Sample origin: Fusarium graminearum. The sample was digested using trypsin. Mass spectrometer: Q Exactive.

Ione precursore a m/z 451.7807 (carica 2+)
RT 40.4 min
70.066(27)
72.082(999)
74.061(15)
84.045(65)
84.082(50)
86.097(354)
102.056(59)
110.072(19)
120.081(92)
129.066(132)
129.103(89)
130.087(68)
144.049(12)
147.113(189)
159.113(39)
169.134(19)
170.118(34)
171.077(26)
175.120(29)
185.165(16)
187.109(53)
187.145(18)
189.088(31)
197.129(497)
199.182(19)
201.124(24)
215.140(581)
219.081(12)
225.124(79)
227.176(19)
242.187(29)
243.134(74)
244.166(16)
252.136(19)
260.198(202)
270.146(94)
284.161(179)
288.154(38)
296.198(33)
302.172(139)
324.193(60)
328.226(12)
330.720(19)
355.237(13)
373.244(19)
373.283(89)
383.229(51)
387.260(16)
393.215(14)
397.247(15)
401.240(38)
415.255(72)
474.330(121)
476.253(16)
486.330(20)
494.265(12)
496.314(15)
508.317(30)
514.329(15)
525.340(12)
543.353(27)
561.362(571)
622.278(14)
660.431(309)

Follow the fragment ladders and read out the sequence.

Precursor m/z = 451.7807, charge = 2+, neutral mass = 901.547 Da.

With water plus a proton (19.018) as the starting point, the y ladder from the C-terminus reads:
y1 147.113: +128.095 = K
y2 260.198: +113.085 = L/I
y3 373.283: +113.085 = L/I
y4 474.330: +101.047 = T
y5 561.362: +87.032 = S
y6 660.431: +99.069 = V
Gap from the last y ion to MH+: 242.12 = a gap, perhaps E + L/I, or K + N

That gives <gap 242.12>VSTLLK; these steps do not settle the rest. Mass does not tell L from I, so L stands for either.

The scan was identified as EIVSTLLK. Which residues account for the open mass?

EI weighs 242.127, for the gap of 242.12.
Whole peptide: calculated 901.548 Da, measured 901.547.

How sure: near certain
Marked peaks: y1 = 147.113 | y2 = 260.198 | y3 = 373.283 | y4 = 474.330 | y5 = 561.362 | y6 = 660.431 | y6++ = 330.720 | y7++ = 387.260 | b2 = 243.134 | y1-H2O = 129.103 | y1-NH3 = 130.087 | y2-H2O = 242.187 | y5-H2O = 543.353 | b2-H2O = 225.124 | b3-H2O = 324.193 | a1 = 102.056 | a2 = 215.140 | int(VS-CO) = 159.113 | int(ST-H2O) = 171.077 | int(VS) = 187.109 | int(ST) = 189.088 | int(LL-CO) = 199.182 | int(LL) = 227.176 | int(VST-H2O) = 270.146 | int(STL-H2O) = 284.161 | int(VST) = 288.154 | int(STL) = 302.172 | int(TLL) = 328.226 | int(IVST) = 401.240 | int(STLL) = 415.255 | immonium V = 72.082 | immonium T = 74.061 | immonium E-H2O = 84.045 | immonium K-NH3 = 84.082 | immonium L/I = 86.097